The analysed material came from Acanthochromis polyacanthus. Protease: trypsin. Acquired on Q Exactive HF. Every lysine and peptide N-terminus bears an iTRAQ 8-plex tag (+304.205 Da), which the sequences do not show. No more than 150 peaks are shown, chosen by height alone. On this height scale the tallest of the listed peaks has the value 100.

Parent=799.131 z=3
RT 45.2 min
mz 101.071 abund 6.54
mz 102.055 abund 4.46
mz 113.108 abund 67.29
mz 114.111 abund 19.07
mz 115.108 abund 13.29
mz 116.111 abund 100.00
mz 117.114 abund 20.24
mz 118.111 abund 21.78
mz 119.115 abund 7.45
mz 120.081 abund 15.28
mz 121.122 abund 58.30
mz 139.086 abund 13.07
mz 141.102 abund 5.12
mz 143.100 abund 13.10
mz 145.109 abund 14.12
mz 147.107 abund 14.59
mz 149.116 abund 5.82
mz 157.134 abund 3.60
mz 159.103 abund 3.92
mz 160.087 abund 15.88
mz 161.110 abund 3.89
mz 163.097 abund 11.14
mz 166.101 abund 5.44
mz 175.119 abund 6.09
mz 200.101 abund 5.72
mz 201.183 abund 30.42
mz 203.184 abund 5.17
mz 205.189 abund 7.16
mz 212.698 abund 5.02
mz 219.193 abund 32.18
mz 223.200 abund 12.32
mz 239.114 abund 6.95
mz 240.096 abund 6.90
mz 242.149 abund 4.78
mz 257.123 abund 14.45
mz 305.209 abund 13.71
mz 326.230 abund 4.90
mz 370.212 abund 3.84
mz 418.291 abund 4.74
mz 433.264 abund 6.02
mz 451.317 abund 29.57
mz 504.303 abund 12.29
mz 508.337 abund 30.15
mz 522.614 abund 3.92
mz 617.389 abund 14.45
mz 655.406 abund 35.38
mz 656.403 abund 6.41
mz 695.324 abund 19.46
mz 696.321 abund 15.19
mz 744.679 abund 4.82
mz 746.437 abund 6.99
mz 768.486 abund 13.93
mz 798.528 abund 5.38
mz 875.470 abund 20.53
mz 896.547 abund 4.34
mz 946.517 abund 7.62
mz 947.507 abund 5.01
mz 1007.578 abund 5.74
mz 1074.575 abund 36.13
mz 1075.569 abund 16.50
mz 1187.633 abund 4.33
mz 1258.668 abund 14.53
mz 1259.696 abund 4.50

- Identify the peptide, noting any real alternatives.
  QALEEAQIAIQQLFGK - very strong

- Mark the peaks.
  m/z 451.32: y1
m/z 508.34: y2
m/z 655.41: y3
m/z 768.49: y4
m/z 896.55: y5
m/z 433.26: b1
m/z 504.30: b2
m/z 617.39: b3
m/z 746.44: b4
m/z 875.47: b5
m/z 946.52: b6
m/z 1074.58: b7
m/z 1187.63: b8
m/z 1258.67: b9
m/z 1007.58: y6-NH3
m/z 101.07: imm. Q
m/z 102.06: imm. E
m/z 305.21: intact tag
m/z 113.11: tag reporter
m/z 114.11: tag reporter
m/z 115.11: tag reporter
m/z 116.11: tag reporter
m/z 117.11: tag reporter
m/z 118.11: tag reporter
m/z 119.12: tag reporter
m/z 121.12: tag reporter
m/z 656.40: y3+i
m/z 1075.57: b7+i